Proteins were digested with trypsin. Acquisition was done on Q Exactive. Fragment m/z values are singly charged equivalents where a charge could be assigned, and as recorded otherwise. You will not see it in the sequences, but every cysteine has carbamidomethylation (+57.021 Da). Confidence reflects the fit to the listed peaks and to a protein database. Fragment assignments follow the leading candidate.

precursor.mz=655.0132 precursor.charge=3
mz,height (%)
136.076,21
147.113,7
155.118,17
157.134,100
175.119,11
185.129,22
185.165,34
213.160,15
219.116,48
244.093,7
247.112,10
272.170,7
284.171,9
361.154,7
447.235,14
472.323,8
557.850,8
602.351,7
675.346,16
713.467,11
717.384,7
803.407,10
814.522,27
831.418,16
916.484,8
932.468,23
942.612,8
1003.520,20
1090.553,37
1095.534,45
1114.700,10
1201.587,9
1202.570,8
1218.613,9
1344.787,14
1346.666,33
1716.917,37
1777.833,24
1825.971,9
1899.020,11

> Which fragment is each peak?
175.119 [y1]; 219.116 [a2]; 247.112 [b2]; 361.154 [b3]; 472.323 [y4]; 557.850 [y10++]; 713.467 [y6]; 814.522 [y7]; 942.612 [y8]; 1114.700 [y10]; 1344.787 [y12]; 1716.917 [y15]

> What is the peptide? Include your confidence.
M[Oxidation]VNEETETAKTQIILAR - high, 99%

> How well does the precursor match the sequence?
We calculate m/z 655.0103, so the error is +4.4 ppm.

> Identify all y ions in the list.
y1, y4, y6, y7, y8, y10, y12 and y15.